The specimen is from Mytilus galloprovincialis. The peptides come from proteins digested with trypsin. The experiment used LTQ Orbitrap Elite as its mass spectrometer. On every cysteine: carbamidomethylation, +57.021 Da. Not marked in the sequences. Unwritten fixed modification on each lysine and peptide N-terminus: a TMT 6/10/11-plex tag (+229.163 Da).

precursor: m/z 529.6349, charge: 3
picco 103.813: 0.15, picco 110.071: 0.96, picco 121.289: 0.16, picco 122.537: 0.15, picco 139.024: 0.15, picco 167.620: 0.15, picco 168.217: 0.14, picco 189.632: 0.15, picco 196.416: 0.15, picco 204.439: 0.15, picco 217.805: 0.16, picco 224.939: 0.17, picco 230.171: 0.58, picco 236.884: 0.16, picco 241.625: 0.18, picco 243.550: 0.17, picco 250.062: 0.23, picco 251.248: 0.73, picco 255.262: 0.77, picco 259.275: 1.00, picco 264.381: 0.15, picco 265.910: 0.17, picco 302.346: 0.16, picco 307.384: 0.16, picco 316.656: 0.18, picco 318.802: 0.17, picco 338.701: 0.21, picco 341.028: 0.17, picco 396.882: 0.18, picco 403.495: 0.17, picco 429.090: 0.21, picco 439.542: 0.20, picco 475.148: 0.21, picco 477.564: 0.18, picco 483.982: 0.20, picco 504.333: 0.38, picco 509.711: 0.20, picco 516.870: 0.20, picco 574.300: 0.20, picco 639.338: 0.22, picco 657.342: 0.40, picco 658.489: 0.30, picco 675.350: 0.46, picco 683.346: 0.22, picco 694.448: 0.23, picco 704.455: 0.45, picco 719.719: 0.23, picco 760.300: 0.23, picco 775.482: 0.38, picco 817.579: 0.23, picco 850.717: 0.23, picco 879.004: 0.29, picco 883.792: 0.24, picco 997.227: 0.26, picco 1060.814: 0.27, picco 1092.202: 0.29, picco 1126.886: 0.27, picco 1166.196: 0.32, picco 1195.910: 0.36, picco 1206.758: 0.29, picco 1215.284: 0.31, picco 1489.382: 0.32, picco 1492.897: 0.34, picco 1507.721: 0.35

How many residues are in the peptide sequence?
A total of 10 residues.

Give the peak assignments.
{"110.071": "immonium H", "230.171": "cleaved tag", "504.333": "y_2", "574.300": "b_3", "657.342": "b_4-18", "675.350": "b_4", "704.455": "y_4", "775.482": "y_5"}

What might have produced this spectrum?
QESTHASIQK (confidence 99%)